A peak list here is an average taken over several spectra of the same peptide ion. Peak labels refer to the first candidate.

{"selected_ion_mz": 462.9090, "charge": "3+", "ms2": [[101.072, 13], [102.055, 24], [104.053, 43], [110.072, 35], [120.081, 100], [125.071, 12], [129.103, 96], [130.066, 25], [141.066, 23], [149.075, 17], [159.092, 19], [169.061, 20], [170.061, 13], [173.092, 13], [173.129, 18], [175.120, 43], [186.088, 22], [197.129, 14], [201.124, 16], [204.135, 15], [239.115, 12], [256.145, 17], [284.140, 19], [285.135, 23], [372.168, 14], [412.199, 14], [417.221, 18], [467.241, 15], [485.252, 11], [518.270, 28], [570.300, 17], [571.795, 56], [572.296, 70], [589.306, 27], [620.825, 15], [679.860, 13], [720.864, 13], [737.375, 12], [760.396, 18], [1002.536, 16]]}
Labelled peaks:
ion	m/z
y1 +R	175.120
y3 +QN	417.221
y4 +T	518.270
y5 +A	589.306
b2 +FH	285.135
b3 +S	372.168
b4 +I	485.252
b4-H2O	467.241
immonium Q	101.072
immonium E	102.055
immonium H	110.072
immonium F	120.081
Candidate: FHSIIAEATQNR (confidence 0.99)
Modifications: none
Chemical formula: C60H95N19O19
Explained intensity: 35%

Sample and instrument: organism=Escherichia coli. For these spectra the fragmentation method was HCD.